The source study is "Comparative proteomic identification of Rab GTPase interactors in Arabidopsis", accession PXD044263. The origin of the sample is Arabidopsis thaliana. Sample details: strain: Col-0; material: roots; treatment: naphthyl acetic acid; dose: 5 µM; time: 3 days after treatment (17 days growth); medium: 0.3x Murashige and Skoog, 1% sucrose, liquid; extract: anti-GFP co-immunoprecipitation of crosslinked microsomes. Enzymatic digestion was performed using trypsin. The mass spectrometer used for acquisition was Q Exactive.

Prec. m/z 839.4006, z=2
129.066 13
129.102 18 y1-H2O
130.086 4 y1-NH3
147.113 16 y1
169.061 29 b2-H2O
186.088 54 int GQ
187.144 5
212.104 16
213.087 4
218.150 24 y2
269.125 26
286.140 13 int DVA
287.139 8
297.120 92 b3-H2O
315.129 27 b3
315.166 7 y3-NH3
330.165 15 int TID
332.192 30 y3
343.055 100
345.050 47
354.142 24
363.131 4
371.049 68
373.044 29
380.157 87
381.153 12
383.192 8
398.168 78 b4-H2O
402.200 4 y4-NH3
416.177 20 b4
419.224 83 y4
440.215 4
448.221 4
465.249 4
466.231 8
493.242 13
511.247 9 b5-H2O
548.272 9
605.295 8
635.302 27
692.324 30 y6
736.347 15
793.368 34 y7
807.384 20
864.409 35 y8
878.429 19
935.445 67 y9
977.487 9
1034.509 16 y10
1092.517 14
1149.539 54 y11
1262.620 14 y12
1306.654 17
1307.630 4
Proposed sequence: EGQTIDVAATSE(+57.02)SNAK
Certainty: about even, 55%
Next best: EGQTID(+57.02)VAATSESNAK, less likely, 10%